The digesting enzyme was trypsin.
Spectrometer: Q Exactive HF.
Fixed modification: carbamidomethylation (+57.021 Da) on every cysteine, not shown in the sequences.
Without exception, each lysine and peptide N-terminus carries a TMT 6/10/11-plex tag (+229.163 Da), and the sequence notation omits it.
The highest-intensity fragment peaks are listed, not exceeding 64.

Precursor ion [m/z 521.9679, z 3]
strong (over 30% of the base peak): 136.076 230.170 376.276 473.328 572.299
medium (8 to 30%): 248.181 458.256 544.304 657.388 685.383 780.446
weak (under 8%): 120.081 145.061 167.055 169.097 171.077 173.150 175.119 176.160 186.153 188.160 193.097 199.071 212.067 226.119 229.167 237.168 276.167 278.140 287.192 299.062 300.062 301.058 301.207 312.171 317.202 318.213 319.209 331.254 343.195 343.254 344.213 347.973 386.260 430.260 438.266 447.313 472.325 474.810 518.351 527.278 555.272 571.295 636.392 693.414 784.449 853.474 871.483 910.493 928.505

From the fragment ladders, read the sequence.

The precursor ion at m/z 521.9679 carries charge 3+, so its neutral mass is 1562.882 Da.

We read the y series from the C-terminus, starting from water plus a proton (19.018):
y1 376.276: +357.258 = K(+229.16)
y2 473.328: +97.052 = P
y3 636.392: +163.064 = Y
y4 693.414: +57.022 = G
y5 780.446: +87.032 = S
MH+ - last y ion: 783.44 = residues not identified by this step

b ions: N-terminus first, starting mass one proton (1.007):
b1 287.192: +286.185 = G with the terminal +229.16
b2 344.213: +57.021 = G
b3 458.256: +114.043 = N
b4 572.299: +114.043 = N
b5 685.383: +113.084 = L/I
b6 784.449: +99.066 = V
b7 871.483: +87.034 = S
b8 928.505: +57.022 = G
Beyond the last b ion, up to the whole peptide (MH+, less water): 617.37 = residues not identified by this step

GGNNLVSGYPK, calculated mass 1562.882 Da, is the peptide that was matched. The mass differences alone cannot distinguish L from I.

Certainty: very strong
Fragment matches: 572.299 (b4) | 473.328 (y2) | 230.170 (tag ion) | 136.076 (imm Y) | 376.276 (y1) | 685.383 (b5) | 458.256 (b3) | 544.304 (a4) | 657.388 (a5) | 780.446 (y5) | 237.168 (y2(2+)) | 344.213 (b2) | 287.192 (b1) | 784.449 (b6) | 555.272 (b4-NH3) | 430.260 (a3) | 636.392 (y3) | 928.505 (b8) | 871.483 (b7) | 693.414 (y4) | 910.493 (b8-H2O) | 145.061 (internal SG) | 853.474 (b7-H2O)